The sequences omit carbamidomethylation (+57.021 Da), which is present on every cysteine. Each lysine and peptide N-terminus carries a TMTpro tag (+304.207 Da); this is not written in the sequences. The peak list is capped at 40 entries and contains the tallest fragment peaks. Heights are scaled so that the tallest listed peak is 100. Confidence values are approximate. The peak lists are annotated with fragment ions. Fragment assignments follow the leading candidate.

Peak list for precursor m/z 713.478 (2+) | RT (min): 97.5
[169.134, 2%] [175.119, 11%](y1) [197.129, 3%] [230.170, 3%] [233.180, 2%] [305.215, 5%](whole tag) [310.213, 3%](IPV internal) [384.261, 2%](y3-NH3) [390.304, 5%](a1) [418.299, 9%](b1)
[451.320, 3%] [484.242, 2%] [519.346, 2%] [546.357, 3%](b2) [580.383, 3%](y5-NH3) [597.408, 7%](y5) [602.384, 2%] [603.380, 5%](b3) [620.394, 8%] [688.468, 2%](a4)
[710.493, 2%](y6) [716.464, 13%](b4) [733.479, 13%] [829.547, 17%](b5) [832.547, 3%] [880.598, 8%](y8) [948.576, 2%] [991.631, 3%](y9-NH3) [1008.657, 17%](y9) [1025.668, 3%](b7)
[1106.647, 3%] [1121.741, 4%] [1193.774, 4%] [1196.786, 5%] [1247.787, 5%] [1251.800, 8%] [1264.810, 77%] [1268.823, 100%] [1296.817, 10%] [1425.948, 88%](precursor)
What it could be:
1. IQGLIPVLLR 99%
Molecular formula: C61[13C]7H121N15[15N]2O15
Calculated mass: 1424.9404 Da
Share of listed intensity explained: 44%
Bond coverage: 7 of 9
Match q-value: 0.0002
Precursor neutral mass: 1424.941 Da

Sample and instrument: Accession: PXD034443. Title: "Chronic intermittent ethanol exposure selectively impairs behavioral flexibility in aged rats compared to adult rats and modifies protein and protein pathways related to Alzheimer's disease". Sample: Rattus norvegicus. Cleavage enzyme: trypsin. Instrument = Q Exactive HF.